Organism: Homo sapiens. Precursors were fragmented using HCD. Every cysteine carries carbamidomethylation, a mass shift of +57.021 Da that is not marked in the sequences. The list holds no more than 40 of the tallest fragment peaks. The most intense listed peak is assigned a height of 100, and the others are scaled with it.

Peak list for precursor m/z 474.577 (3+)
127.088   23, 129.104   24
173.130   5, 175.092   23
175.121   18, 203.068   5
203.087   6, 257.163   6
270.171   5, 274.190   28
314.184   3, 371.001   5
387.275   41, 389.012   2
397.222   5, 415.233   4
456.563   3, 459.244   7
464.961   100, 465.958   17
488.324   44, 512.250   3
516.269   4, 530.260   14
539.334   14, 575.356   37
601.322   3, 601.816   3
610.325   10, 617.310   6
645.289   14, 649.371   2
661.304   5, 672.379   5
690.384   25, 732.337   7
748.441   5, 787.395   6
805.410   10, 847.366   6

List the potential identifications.
AMKGAGTDDSTLVR 99%

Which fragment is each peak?
a2 at 175.092 | y1 at 175.121 | int(DS) at 203.068 | b2 at 203.087 | y2-NH3 at 257.163 | y2 at 274.190 | int(KGAG) at 314.184 | y3 at 387.275 | b5 at 459.244 | y4 at 488.324 | b6 at 516.269 | y5 at 575.356 | y12-H2O^2+ at 601.322 | y12-NH3^2+ at 601.816 | y12^2+ at 610.325 | b7 at 617.310 | y6-H2O at 672.379 | y6 at 690.384 | b8 at 732.337 | y7-H2O at 787.395 | y7 at 805.410 | b9 at 847.366

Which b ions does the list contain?
b2, b5, b6, b7, b8 and b9.

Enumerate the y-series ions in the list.
y1, y2, y3, y4, y5, y6, y7 and y12.